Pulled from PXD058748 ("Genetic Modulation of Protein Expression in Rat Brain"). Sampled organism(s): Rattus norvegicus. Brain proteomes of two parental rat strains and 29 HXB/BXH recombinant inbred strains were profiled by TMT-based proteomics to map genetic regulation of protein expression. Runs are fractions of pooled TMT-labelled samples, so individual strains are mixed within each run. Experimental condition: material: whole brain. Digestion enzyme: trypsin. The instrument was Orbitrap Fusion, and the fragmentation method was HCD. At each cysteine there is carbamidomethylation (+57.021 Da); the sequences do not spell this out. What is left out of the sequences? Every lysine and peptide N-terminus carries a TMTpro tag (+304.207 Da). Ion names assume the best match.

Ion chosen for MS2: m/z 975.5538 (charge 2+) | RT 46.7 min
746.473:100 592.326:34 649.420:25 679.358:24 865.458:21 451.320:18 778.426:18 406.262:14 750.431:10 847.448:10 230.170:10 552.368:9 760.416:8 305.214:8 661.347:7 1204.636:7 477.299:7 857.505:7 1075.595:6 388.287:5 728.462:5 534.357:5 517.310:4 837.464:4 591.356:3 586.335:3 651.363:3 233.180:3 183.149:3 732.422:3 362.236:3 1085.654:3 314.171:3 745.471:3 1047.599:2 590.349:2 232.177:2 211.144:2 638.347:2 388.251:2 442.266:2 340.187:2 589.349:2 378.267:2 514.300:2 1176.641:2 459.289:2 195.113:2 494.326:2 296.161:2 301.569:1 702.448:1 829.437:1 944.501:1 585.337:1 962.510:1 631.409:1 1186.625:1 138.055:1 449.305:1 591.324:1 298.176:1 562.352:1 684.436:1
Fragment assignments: 451.320 y1 +K | 552.368 y2 +T | 649.420 y3 +P | 746.473 y4 +P | 1085.654 y7 +PLE | 406.262 b1 +T | 477.299 b2 +A | 592.326 b3 +D | 679.358 b4 +S | 778.426 b5 +V | 865.458 b6 +S | 962.510 b7 +P | 1075.595 b8 +L | 1204.636 b9 +E | 534.357 y2-H2O | 631.409 y3-H2O | 728.462 y4-H2O | 857.505 y5-H2O | 459.289 b2-H2O | 661.347 b4-H2O | 760.416 b5-H2O | 847.448 b6-H2O | 944.501 b7-H2O | 1186.625 b9-H2O | 378.267 a1 | 449.305 a2 | 651.363 a4 | 750.431 a5 | 837.464 a6 | 1047.599 a8 | 1176.641 a9 | 183.149 int(PL-CO) | 195.113 int(PP) | 211.144 int(PL) | 296.161 int(PPT) | 298.176 int(SPL) | 340.187 int(PLE) | 305.214 whole tag
Likeliest peptide: TADSVSPLEPPTK
Match confidence: almost certain, 99%
Mods: only the fixed ones | Formula: C74[13C]14H146N16[15N]4O28 | Explained intensity: 85% | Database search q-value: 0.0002 | Protein's organism: Rattus norvegicus | Measured neutral mass: 1949.093 Da | Residues whose order the peaks leave open: none